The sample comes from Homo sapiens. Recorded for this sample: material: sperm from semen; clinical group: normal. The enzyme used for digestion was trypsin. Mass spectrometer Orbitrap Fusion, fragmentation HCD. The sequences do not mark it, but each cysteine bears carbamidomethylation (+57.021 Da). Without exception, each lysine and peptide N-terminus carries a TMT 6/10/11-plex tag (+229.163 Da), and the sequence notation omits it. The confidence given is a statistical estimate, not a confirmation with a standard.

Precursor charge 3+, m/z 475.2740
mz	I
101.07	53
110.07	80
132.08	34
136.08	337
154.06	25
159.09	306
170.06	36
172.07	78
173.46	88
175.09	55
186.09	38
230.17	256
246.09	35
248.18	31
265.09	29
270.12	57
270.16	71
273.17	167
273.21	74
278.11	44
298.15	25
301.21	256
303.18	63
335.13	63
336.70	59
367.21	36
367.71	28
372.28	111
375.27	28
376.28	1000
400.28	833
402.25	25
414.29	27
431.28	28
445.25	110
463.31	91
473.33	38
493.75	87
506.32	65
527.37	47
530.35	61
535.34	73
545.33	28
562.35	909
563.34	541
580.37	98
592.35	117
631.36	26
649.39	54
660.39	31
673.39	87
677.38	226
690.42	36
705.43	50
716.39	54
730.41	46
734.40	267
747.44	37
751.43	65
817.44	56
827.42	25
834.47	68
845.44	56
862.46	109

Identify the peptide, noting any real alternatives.
AVYNGQWK, probability 99%

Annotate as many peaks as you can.
376.28: y1 | 562.35: y2 | 690.42: y3 | 747.44: y4 | 301.21: b1 | 400.28: b2 | 563.34: b3 | 677.38: b4 | 734.40: b5 | 862.46: b6 | 273.17: y2-17^2+ | 673.39: y3-17 | 730.41: y4-17 | 545.33: b3-18 | 716.39: b5-18 | 845.44: b6-17 | 273.21: a1 | 372.28: a2 | 535.34: a3 | 649.39: a4 | 834.47: a6 | 172.07: int(NG) | 186.09: int(GQ) | 278.11: int(YN) | 335.13: int(YNG) | 101.07: immonium Q | 136.08: immonium Y | 159.09: immonium W | 230.17: whole tag

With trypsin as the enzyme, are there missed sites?
Zero.